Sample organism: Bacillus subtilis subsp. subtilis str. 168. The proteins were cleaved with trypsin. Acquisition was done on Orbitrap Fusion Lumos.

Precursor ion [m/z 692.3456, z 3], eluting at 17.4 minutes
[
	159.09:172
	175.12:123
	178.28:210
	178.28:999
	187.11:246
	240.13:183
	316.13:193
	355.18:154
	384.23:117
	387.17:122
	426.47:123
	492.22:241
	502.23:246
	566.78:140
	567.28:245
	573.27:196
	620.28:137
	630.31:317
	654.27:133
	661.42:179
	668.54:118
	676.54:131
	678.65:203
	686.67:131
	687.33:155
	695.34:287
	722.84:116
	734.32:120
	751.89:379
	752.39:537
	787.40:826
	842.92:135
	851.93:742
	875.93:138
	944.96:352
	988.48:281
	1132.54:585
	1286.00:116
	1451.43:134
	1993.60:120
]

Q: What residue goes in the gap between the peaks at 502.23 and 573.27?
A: The distance between the peaks is 71.04, which fits the residue mass of alanine (A), 71.04.

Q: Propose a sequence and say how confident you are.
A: VSWEAIEKPTSLNQGMER [confident]

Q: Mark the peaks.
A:
175.12: y1
492.22: y4
620.28: y5
734.32: y6
1132.54: y10
566.78: y10 2+
695.34: y12 2+
751.89: y13 2+
787.40: y14 2+
851.93: y15 2+
944.96: y16 2+
630.31: y16 3+
988.48: y17 2+
187.11: b2
502.23: b4
573.27: b5
842.92: y15-H2O 2+
355.18: b3-H2O
686.67: p-NH3 3+
316.13: WE internal
387.17: WEA internal
159.09: Imm-W
752.39: y13 2+ 13C